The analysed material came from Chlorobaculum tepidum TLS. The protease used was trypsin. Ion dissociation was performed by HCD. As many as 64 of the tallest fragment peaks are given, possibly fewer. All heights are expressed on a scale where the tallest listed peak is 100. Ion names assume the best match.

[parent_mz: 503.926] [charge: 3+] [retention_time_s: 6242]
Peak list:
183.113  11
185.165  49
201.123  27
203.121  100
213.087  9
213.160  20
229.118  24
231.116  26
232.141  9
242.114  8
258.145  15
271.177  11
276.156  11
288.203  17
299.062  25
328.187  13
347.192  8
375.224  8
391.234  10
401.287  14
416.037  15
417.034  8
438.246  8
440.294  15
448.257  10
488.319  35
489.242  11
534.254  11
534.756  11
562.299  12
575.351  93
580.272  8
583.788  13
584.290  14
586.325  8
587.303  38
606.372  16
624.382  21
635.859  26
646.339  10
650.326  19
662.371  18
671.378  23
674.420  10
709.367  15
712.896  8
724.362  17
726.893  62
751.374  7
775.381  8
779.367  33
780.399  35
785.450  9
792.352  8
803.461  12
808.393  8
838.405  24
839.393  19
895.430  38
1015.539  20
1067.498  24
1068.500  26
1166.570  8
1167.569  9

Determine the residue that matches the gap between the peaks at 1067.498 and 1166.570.
Between the peaks lies a gap of 99.072, matching valine (V), for which the residue mass is 99.068.

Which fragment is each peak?
* 276.16 = y2 +EK
* 375.22 = y3 +V
* 587.30 = y5 +PD
* 724.36 = y6 +H
* 839.39 = y7 +D
* 1067.50 = y9 +DI
* 534.25 = y9++
* 1166.57 = y10 +V
* 583.79 = y10++
* 231.12 = b2 +MV
* 671.38 = b6
* 258.15 = y2-H2O
* 203.12 = a2
* 328.19 = int IVD
* 534.76 = y9++ 13C
* 584.29 = y10++ 13C
* 1068.50 = y9 13C
* 1167.57 = y10 13C

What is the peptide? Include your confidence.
{"MVIVDIDHPDVEK": "99%"}
Another precursor seems to contribute: LDAFNGPFK, 2+, precursor 504.76. Ions: b2 229.12, y3 391.23, y4 448.26, y5 562.30, y6 709.37, y7 780.40, y8 895.43